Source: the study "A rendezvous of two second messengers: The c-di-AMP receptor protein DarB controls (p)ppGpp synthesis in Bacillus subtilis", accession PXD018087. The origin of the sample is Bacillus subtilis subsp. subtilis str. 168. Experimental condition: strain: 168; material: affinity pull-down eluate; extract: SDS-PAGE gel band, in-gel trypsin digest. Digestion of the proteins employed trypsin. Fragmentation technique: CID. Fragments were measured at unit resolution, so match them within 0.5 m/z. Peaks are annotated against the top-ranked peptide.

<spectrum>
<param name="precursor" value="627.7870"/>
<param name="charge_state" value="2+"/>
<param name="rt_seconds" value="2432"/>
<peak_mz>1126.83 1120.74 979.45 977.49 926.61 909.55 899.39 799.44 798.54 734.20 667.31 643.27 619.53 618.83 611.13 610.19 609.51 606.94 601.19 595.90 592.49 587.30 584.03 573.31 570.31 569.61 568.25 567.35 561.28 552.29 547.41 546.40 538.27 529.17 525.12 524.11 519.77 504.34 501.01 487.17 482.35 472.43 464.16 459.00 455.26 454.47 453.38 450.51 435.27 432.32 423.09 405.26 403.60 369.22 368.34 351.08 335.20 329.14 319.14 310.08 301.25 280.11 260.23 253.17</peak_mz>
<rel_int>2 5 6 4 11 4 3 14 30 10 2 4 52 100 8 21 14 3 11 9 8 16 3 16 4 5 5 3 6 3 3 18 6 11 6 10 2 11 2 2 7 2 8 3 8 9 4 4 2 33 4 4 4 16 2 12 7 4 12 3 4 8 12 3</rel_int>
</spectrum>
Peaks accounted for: 260.23 [y2] | 301.25 [a3] | 329.14 [b3] | 464.16 [y7++] | 504.34 [y4] | 587.30 [b5-NH3] | 618.83 [p-H2O++] | 798.54 [y6] | 799.44 [y6 isotope] | 909.55 [y7-NH3] | 926.61 [y7] | 977.49 [b8-H2O]
Call: QAEQFM[+15.9949]EDLK
Certainty: 90%
Lower-ranked matches: none in contention
Molecular formula: C53H83N13O20S; Intensity explained: 35%; Cleavages seen: 4 of 9; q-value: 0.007; Source protein: Uncharacterized hydrolase YraK (yraK, O07937); Taxon: Bacillus subtilis; Observed mass: 1253.559 Da; Stretches of unproven order: Q1-E3, F5-M6, E7-D8, L9-K10